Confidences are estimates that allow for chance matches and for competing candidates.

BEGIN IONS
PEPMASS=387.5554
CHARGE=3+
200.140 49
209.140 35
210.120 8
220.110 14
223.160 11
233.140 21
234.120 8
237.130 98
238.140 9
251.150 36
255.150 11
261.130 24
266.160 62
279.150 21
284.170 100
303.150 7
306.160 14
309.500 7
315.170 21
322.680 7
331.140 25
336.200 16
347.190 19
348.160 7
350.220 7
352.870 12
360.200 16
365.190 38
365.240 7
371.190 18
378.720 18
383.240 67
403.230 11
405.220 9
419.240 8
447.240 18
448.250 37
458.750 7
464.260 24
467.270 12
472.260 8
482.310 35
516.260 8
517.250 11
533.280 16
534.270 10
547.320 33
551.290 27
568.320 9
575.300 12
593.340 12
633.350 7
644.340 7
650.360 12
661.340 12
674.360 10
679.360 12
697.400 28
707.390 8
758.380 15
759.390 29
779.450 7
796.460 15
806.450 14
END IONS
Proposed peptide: NLHVSQVVHK
Probability correct: 99%
Not ruled out: -
Modifications: none
Elemental formula: C51H85N17O14
Calculated mass: 1159.6462 Da
Precursor error: -1.6 ppm
Share of listed intensity explained: 50%
Bond coverage: 7 of 9
Observed mass: 1159.644 Da
Order not fixed by the main ion series: N1-L2, H9-K10
Identified fragments:
| m/z | ion |
|---|---|
| 284.170 | y2 |
| 383.240 | y3 |
| 482.310 | y4 |
| 697.400 | y6 |
| 796.460 | y7 |
| 467.270 | y8++ |
| 365.190 | b3 |
| 464.260 | b4 |
| 551.290 | b5 |
| 679.360 | b6 |
| 266.160 | y2-H2O |
| 233.140 | y4-NH3++ |
| 593.340 | y5-NH3 |
| 779.450 | y7-NH3 |
| 458.750 | y8-NH3++ |
| 210.120 | b2-H2O |
| 348.160 | b3-NH3 |
| 447.240 | b4-NH3 |
| 533.280 | b5-H2O |
| 534.270 | b5-NH3 |
| 661.340 | b6-H2O |
| 200.140 | a2 |
| 251.150 | internal LH |
| 336.200 | internal VVH |
| 350.220 | internal LHV |

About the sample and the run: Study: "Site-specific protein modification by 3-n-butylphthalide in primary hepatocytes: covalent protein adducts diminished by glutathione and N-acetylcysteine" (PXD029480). In terms of species, the sample is from Rattus norvegicus. Cleavage enzyme: trypsin. Measurements were performed with Q Exactive HF-X as the instrument.